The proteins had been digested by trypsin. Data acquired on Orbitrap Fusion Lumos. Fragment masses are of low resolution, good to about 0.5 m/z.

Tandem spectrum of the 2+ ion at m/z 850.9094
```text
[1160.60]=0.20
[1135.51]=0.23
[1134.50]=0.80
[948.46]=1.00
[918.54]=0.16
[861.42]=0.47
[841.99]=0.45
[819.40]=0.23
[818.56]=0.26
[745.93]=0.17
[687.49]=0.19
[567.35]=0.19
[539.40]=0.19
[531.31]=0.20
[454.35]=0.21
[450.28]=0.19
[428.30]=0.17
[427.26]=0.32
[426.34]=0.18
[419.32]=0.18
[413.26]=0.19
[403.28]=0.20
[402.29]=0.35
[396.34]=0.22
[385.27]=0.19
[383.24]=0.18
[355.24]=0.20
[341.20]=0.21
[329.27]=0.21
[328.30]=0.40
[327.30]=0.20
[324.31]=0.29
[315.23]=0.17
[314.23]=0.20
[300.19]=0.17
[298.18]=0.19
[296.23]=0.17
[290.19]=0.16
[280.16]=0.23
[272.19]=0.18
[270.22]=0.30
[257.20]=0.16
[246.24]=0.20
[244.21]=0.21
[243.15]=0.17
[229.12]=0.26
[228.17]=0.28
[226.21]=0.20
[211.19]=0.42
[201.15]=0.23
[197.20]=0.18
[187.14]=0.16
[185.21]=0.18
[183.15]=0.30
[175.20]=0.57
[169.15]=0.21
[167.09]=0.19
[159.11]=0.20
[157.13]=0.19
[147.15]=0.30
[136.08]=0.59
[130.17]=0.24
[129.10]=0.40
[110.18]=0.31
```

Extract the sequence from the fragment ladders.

Precursor m/z 850.9094, charge 2+, neutral mass 1699.804 Da.

y ladder from the C-terminus, baseline water + proton = 19.018:
y1 175.20: +156.18 = R
y2 290.19: +114.99 = D
y3 419.32: +129.13 = E
y? 861.42: +442.10 = residues not identified by this step
y? 948.46: +87.04 = S
y? 1134.50: +186.04 = W
Difference between MH+ and the last y ion: 566.31 = residues not identified by this step

Reading from the N-terminal end, the b series starts at a proton (1.007):
b? 157.13: +156.12 = a gap that could be R, or G + V
b? 244.21: +87.08 = S
b? 341.20: +96.99 = P
b? 454.35: +113.15 = L/I
b? 567.35: +113.00 = L/I

From these steps alone: [156.12]SPLLWS[442.10]EDR. Mass does not tell L from I, so L stands for either.

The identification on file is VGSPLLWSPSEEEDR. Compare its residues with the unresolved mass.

VG weighs 156.090, for the gap of 156.12.
PSEE weighs 442.170, for the gap of 442.10.
Whole peptide: calculated 1699.805 Da, measured 1699.804.

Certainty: confident, 99%
Annotation: 175.20 (y1); 290.19 (y2); 419.32 (y3); 861.42 (y7); 948.46 (y8); 1134.50 (y9); 157.13 (b2); 244.21 (b3); 341.20 (b4); 454.35 (b5); 567.35 (b6); 272.19 (y2-H2O); 531.31 (y4-NH3); 226.21 (b3-H2O); 129.10 (a2); 426.34 (a5); 539.40 (a6); 841.99 (p-H2O²⁺); 159.11 (imm. W); 1135.51 (y9+i)